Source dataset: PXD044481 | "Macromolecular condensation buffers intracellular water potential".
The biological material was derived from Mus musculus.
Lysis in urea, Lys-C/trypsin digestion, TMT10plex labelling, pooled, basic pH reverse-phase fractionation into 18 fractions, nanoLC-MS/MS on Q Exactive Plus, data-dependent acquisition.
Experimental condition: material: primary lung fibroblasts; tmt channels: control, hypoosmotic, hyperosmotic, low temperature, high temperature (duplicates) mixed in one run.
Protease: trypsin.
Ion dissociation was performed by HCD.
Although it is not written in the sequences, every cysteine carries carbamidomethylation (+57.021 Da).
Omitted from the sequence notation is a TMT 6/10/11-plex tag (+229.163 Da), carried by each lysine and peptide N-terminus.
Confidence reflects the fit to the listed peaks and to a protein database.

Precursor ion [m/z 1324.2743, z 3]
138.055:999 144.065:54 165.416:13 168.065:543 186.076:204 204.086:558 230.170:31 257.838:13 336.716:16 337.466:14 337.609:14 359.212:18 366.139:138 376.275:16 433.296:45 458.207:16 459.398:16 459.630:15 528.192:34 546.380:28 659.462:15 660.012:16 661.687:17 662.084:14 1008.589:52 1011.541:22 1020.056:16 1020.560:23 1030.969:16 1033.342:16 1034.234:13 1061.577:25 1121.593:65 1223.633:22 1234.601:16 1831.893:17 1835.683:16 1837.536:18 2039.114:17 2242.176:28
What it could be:
#1 EAGNITTDGYEILGK with an N-glycan of about 1931 Da, composition not settled, taking the precursor as the M+1 isotope peak | strong
Observed mass: 3969.801 Da
Labelled peaks: 376.28 -> y1 | 433.30 -> y2 | 546.38 -> y3 | 659.46 -> y4 | 1008.59 -> y7 | 359.21 -> b1 | 138.06 -> ox HexNAc fragment | 144.07 -> ox HexNAc fragment | 168.07 -> ox HexNAc-2H2O | 186.08 -> ox HexNAc-H2O | 204.09 -> ox HexNAc | 366.14 -> ox HexHexNAc | 528.19 -> ox Hex2HexNAc | 1020.06 -> Y0 2+ | 1121.59 -> Y1 2+ | 2039.11 -> Y0 | 2242.18 -> Y1 | 230.17 -> cleaved tag | 1020.56 -> Y0 2+ iso1